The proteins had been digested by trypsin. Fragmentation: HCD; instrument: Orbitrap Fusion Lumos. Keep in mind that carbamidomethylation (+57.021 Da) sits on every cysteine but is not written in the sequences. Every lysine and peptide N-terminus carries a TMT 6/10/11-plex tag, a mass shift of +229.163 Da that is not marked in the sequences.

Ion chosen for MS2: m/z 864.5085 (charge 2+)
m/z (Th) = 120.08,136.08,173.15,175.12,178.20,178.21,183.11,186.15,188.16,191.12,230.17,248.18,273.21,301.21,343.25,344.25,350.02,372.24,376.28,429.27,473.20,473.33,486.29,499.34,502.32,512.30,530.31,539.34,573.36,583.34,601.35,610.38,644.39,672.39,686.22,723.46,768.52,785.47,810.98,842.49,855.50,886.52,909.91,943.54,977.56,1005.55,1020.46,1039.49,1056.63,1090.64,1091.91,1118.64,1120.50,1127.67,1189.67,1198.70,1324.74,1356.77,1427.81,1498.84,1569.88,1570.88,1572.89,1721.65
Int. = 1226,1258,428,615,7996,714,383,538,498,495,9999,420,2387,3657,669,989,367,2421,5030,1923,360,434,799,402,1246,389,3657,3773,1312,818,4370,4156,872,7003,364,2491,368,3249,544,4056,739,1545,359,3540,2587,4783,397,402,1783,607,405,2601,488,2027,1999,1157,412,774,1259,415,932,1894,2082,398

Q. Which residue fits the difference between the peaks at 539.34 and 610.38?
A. The gap is 71.04, which matches alanine (A), residue mass 71.04.

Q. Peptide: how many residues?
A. 13 amino acid residues.

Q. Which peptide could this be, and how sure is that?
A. {"AAGTAALGYLAYK": 0.99}

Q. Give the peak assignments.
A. 136.08 is imm Y, 230.17 is tag ion, 273.21 is a(1), 301.21 is b(1), 344.25 is a(2), 372.24 is b(2), 376.28 is y(1), 429.27 is b(3), 502.32 is a(4), 512.30 is b(4)-H2O, 530.31 is b(4), 539.34 is y(2), 573.36 is a(5), 583.34 is b(5)-H2O, 601.35 is b(5), 610.38 is y(3), 644.39 is a(6), 672.39 is b(6), 723.46 is y(4), 785.47 is b(7), 842.49 is b(8), 855.50 is prec-H2O²⁺, 886.52 is y(5), 943.54 is y(6), 977.56 is a(9), 1005.55 is b(9), 1056.63 is y(7), 1090.64 is a(10), 1118.64 is b(10), 1127.67 is y(8), 1189.67 is b(11), 1198.70 is y(9), 1356.77 is y(11), 1427.81 is y(12)

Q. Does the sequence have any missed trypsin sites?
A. No.

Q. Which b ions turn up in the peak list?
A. b1, b2, b3, b4, b5, b6, b7, b8, b9, b10 and b11.

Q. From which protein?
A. CDGSH iron-sulfur domain-containing protein 1 (Cisd1, Q91WS0), residues 20 to 32.